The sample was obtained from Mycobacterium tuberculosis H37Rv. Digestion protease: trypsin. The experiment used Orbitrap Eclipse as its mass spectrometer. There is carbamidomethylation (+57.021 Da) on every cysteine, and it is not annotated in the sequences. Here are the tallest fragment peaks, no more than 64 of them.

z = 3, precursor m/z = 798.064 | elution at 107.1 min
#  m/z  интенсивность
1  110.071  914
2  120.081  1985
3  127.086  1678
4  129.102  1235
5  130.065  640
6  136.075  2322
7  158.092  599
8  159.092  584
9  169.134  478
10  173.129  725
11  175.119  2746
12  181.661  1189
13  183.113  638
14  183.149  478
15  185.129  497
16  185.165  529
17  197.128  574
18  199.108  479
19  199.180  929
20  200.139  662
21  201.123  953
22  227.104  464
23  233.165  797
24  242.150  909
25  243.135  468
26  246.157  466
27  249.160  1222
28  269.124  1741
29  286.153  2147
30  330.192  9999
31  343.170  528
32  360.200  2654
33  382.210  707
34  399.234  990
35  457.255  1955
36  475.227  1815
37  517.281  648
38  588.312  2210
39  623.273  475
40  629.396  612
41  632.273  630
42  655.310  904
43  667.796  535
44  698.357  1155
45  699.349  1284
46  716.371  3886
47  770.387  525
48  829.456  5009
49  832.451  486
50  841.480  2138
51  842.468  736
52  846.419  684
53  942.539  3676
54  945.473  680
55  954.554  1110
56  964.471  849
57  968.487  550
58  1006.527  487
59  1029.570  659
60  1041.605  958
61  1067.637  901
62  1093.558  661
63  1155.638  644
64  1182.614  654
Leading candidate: LYTSPEDFEKTIEALGAGEHGK - tentative, 60%
Identified fragments: {"655.310": "y7", "968.487": "y10", "1182.614": "y12", "964.471": "y18++", "129.102": "y1-H2O", "249.160": "a2", "110.071": "Imm-H", "120.081": "Imm-F", "136.075": "Imm-Y"}